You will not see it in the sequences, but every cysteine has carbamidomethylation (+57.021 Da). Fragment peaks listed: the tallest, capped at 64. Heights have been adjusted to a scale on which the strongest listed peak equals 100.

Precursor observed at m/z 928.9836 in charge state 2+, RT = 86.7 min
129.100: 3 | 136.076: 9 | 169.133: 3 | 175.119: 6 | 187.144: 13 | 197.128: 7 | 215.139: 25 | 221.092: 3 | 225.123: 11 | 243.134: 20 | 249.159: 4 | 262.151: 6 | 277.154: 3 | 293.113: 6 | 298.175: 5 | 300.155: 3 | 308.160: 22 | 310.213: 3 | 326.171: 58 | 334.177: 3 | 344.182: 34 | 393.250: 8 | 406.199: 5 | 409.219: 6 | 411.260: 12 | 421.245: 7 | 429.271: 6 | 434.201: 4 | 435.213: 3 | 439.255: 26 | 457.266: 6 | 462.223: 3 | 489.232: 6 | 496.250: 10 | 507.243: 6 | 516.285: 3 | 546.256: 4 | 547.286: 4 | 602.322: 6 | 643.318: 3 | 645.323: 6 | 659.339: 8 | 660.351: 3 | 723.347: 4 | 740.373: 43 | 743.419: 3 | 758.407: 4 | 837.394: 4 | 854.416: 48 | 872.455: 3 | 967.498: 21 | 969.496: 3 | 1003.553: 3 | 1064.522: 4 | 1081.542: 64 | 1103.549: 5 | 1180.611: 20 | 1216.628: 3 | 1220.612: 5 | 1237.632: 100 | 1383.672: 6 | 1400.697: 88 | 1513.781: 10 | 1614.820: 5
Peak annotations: 175.119 [y1 +R], 262.151 [y2 +S], 409.219 [y3 +F], 496.250 [y4 +S], 643.318 [y5 +F], 740.373 [y6 +P], 854.416 [y7 +N], 967.498 [y8 +I], 1081.542 [y9 +N], 1180.611 [y10 +V], 1237.632 [y11 +G], 1400.697 [y12 +Y], 1513.781 [y13 +I], 1614.820 [y14 +T], 243.134 [b2 +EL], 344.182 [b3 +T], 457.266 [b4 +I], 1003.553 [b9], 723.347 [y6-17], 837.394 [y7-17], 1064.522 [y9-17], 1220.612 [y11-17], 1383.672 [y12-17], 225.123 [b2-18], 326.171 [b3-18], 439.255 [b4-18], 602.322 [b5-18], 659.339 [b6-18], 758.407 [b7-18], 872.455 [b8-18], 215.139 [a2], 429.271 [a4], 221.092 [internal YG], 249.159 [internal IY-28], 277.154 [internal IY], 334.177 [internal IYG], 434.201 [internal YGVN], 136.076 [imm. Y]
Interpretation: ELTIYGVNINPFSFSR
How sure: near certain, 99%
Molecular formula: C86H129N21O25
Precursor error: +3.1 ppm
Bonds covered: 14 of 15
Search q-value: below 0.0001

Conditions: Material from Nasonia vitripennis was analysed. Proteins were digested with trypsin. Acquired on Q Exactive HF.